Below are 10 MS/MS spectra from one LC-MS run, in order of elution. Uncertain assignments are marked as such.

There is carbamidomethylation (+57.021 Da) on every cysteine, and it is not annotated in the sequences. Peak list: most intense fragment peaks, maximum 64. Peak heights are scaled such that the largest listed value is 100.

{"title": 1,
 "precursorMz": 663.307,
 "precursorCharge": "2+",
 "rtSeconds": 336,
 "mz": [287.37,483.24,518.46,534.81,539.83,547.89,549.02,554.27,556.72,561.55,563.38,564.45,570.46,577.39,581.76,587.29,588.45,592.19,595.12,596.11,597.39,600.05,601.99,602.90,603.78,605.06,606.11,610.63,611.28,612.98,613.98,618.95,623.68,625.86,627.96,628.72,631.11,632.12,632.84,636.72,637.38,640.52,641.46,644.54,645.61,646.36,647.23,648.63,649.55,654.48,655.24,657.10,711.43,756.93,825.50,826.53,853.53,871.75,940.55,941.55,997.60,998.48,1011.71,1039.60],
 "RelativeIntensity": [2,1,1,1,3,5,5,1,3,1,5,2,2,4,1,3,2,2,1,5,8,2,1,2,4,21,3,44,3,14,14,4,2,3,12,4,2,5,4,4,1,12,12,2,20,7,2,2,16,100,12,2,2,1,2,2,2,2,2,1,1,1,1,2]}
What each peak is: nothing assigned
First choice: unidentified

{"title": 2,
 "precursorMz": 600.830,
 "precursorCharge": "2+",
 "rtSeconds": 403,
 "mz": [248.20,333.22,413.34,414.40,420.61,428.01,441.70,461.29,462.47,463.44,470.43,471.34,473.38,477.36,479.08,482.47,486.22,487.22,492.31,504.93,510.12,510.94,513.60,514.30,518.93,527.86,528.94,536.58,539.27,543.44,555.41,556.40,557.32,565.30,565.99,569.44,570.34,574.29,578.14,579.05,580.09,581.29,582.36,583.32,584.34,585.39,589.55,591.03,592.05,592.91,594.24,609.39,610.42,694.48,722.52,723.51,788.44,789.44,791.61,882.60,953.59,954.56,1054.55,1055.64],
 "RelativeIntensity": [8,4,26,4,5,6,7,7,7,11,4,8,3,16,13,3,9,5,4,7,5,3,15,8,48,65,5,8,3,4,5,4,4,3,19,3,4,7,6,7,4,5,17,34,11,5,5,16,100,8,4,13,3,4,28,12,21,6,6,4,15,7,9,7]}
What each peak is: nothing assigned
First choice: no reliable match

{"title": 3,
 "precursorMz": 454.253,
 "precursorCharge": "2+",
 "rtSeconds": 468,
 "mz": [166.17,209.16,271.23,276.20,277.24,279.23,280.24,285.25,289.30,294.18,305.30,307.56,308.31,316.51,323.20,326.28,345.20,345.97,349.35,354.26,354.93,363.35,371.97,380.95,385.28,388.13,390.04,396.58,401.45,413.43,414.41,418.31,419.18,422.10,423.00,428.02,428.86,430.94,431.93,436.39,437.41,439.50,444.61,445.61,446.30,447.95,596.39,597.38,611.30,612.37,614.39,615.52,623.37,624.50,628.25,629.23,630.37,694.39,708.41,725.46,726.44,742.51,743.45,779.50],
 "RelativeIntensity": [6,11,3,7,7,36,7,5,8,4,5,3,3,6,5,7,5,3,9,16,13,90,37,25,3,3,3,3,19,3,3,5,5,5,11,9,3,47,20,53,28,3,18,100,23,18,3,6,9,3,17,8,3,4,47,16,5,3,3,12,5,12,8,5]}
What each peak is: 166.17 -> y1, 294.18 -> y2, 423.00 -> y3, 623.37 -> y5, 779.50 -> y6, 285.25 -> b2, 614.39 -> b5, 742.51 -> b6, 371.97 -> b6++, 276.20 -> y2-H2O, 596.39 -> b5-H2O, 597.38 -> b5-NH3, 725.46 -> b6-NH3, 445.61 -> parent-H2O++, 615.52 -> b5 isotope, 726.44 -> b6-NH3 isotope
First choice: KRISEQF
Confidence: likely

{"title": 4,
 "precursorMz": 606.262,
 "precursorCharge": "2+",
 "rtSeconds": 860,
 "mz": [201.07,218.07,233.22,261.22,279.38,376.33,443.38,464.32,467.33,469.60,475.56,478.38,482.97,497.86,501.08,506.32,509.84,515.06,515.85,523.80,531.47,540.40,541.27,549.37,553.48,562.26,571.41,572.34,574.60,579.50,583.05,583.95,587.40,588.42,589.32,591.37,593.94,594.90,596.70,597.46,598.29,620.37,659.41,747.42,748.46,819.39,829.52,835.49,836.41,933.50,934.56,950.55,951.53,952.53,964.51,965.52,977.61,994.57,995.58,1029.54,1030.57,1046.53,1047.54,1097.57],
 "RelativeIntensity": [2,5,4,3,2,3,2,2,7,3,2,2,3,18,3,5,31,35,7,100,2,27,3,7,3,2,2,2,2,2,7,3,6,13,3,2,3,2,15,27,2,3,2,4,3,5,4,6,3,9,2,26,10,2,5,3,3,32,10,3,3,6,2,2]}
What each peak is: 279.38 -> y2, 994.57 -> y8, 497.86 -> y8++, 218.07 -> b2, 443.38 -> b4, 572.34 -> b5, 659.41 -> b6, 819.39 -> b7, 933.50 -> b8, 1046.53 -> b9, 523.80 -> b9++, 261.22 -> y2-H2O, 1029.54 -> b9-NH3, 597.46 -> parent-H2O++, 934.56 -> b8 isotope, 995.58 -> y8 isotope, 1047.54 -> b9 isotope
First choice: GCPKESCNLF
Confidence: very likely
Intensity explained: 44%
Order taken from the database: G1-C2, P3-K4

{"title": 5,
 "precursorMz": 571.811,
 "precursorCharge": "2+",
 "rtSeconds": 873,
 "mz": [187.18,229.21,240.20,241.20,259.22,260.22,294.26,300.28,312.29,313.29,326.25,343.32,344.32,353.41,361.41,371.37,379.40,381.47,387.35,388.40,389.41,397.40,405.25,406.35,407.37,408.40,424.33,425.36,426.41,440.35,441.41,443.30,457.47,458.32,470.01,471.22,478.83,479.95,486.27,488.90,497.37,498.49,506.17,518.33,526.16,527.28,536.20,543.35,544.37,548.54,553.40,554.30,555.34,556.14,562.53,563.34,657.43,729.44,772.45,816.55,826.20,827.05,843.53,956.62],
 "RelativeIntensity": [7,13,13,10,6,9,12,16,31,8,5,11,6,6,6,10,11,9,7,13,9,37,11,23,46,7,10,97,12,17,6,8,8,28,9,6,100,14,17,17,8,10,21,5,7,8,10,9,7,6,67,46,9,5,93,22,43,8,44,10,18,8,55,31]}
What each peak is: 657.43 -> y6, 772.45 -> y7, 843.53 -> y8, 956.62 -> y9, 478.83 -> y9++, 187.18 -> b2, 300.28 -> b3, 371.37 -> b4, 486.27 -> b5, 543.35 -> y5-NH3, 353.41 -> b4-H2O, 343.32 -> a4, 458.32 -> a5, 562.53 -> parent-H2O++
First choice: SVIADPRGNTL
Confidence: very likely
Intensity explained: 38%
Order taken from the database: S1-V2, P6-L11

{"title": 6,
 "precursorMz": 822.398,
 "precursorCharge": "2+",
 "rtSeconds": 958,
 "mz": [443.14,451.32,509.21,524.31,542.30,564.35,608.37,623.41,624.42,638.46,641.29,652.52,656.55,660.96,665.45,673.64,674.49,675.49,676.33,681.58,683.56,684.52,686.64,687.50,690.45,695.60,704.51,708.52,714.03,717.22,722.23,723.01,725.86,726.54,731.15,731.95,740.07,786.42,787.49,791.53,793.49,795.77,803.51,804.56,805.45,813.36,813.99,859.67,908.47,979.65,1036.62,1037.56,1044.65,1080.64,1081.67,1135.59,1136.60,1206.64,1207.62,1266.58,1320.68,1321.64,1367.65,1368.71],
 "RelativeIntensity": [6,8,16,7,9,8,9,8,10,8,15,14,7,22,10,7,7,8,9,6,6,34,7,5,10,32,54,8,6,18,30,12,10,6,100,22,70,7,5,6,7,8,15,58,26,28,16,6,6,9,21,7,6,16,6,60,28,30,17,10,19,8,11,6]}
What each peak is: 509.21 -> y5, 608.37 -> y6, 979.65 -> y9, 1080.64 -> y10, 1266.58 -> y12, 1367.65 -> y13, 684.52 -> y13++, 564.35 -> b5, 665.45 -> b6, 793.49 -> b7, 908.47 -> b8, 1036.62 -> b9, 1135.59 -> b10, 1206.64 -> b11, 1320.68 -> b12, 660.96 -> b12++, 704.51 -> b13++, 740.07 -> b14++, 675.49 -> y13-H2O++, 813.36 -> parent-H2O++, 1037.56 -> b9 isotope, 1081.67 -> y10 isotope, 1136.60 -> b10 isotope, 1207.62 -> b11 isotope, 1321.64 -> b12 isotope, 1368.71 -> y13 isotope
First choice: YITGETKDQVANSAF
Confidence: near certain
Intensity explained: 49%
Order taken from the database: Y1-I2, G4-E5

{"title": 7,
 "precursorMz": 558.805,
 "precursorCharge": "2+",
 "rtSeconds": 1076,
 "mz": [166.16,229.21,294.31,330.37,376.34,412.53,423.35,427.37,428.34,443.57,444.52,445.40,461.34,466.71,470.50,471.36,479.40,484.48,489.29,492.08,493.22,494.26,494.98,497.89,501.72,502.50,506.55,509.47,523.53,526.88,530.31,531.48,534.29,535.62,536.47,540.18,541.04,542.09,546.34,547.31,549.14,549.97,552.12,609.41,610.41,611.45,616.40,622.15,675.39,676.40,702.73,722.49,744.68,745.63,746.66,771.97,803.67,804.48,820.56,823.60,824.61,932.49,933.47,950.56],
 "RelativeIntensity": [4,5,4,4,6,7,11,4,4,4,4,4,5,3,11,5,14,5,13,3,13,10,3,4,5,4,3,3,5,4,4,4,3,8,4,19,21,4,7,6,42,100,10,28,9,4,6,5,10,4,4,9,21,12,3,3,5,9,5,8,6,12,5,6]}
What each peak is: nothing assigned
First choice: unidentified

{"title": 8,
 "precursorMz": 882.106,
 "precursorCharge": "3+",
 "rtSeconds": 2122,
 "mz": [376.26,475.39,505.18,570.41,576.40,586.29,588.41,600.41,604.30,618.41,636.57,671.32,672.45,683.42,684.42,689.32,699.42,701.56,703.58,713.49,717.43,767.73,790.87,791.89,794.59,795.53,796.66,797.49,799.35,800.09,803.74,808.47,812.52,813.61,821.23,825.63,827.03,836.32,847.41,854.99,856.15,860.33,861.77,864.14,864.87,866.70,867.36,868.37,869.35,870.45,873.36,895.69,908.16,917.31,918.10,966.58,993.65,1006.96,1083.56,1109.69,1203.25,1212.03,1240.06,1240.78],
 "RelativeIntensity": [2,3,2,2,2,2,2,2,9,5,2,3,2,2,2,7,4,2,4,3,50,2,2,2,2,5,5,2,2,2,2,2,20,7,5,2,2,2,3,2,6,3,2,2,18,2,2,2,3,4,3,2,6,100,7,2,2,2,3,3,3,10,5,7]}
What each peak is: nothing assigned
First choice: no reliable match

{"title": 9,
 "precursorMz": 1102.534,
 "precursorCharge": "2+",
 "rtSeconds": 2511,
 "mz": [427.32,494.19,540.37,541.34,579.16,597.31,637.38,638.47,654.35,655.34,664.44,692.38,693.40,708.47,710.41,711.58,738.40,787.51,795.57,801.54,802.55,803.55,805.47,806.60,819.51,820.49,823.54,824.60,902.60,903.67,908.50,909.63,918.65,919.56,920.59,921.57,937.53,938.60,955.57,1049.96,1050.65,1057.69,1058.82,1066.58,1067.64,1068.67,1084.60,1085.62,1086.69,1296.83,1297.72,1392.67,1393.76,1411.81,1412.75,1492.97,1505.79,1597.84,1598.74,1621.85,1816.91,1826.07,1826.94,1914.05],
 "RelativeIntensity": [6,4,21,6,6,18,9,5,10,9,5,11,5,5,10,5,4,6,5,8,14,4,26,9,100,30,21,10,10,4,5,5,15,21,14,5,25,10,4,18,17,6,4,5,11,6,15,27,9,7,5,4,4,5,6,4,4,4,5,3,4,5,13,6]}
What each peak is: 908.50 -> y8, 1392.67 -> y12, 1505.79 -> y13, 1296.83 -> b13, 1411.81 -> b14, 1597.84 -> b16, 1826.07 -> b18, 1393.76 -> b14-H2O, 1297.72 -> b13 isotope
First choice: GAAGETIVIEELLDGEEVSCL
Confidence: very likely
Other candidates: SPPQEAGQAAEAEDGKGSHKLP (long shot)
Intensity explained: 6%
Order taken from the database: G1-V8, E10-L13, G15-E16, E17-V18, S19-L21

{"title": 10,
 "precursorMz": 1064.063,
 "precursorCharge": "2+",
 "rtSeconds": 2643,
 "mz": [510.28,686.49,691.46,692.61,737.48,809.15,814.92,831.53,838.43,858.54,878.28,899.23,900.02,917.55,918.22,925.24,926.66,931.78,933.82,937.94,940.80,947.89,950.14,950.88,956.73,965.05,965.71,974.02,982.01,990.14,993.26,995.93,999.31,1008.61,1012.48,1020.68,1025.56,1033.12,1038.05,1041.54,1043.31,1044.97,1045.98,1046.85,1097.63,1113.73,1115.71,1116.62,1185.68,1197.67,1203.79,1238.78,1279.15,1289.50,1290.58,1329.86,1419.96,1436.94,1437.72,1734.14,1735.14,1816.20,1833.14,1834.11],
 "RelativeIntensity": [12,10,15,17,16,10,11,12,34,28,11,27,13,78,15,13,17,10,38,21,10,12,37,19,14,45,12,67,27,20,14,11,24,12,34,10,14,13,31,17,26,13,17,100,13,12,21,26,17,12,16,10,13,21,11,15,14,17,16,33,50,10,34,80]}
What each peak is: 691.46 -> y6, 838.43 -> y7, 1012.48 -> y9, 1115.71 -> b12, 1289.50 -> b14, 1436.94 -> b15, 1734.14 -> b18, 1833.14 -> b19, 1097.63 -> b12-H2O, 1290.58 -> b14 isotope
First choice: SASGTIITEALASSFPTVVIY
Confidence: very likely
Intensity explained: 16%
Order taken from the database: S1-A12, P16-V18, I20-Y21

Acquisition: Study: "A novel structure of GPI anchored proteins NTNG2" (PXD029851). The sample was obtained from Homo sapiens. Peptides were generated by digestion with chymotrypsin. Spectra from LTQ Orbitrap Velos. MS2 resolution: low (0.5 m/z tolerance).